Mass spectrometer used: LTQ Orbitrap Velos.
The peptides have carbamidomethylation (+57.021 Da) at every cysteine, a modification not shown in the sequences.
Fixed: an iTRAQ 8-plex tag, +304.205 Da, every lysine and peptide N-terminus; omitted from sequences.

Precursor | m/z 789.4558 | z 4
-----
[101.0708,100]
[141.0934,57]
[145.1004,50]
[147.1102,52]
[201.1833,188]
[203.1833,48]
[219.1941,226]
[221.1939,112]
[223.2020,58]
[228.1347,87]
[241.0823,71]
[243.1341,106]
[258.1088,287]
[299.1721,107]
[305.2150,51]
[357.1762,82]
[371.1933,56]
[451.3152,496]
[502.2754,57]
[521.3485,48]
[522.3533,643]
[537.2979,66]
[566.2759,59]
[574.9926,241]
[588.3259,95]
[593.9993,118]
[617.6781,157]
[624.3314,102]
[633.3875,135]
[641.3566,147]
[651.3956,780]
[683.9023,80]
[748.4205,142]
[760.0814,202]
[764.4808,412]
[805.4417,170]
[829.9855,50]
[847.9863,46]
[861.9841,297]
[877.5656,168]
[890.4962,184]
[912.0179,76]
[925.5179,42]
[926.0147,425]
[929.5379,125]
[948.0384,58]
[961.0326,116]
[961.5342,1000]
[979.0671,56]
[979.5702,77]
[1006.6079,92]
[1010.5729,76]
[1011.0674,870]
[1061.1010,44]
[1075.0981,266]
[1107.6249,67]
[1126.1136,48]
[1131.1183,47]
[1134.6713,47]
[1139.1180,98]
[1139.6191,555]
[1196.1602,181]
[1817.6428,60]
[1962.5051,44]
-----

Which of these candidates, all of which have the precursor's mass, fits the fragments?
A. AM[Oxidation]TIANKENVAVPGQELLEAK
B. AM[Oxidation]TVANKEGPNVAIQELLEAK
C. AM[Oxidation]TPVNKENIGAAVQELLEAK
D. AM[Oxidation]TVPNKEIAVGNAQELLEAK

C, i.e. AM[Oxidation]TPVNKENIGAAVQELLEAK. The matched b and y ions number 12 for A, 12 for B, 19 for C and 14 for D.

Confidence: 98%
Fragment ions: 961.5342 (b13^2), 1011.0674 (b14^2), 651.3956 (y3), 522.3533 (y2), 1139.6191 (b16^2), 451.3152 (y1), 926.0147 (b12^2), 764.4808 (y4), 861.9841 (b10^2), 258.1088 (internal QE), 1075.0981 (b15^2), 890.4962 (b11^2), 1196.1602 (b17^2), 805.4417 (b9^2), 877.5656 (y5), 748.4205 (b8^2), 633.3875 (y3-H2O), 299.1721 (internal AVQ), 243.1341 (internal EL), 624.3314 (b3), 101.0708 (imm(Q)), 1006.6079 (y6), 228.1347 (internal NI), 357.1762 (internal ENI), 683.9023 (b7^2), 371.1933 (internal QEL), 305.2150 (intact tag), 1134.6713 (y7)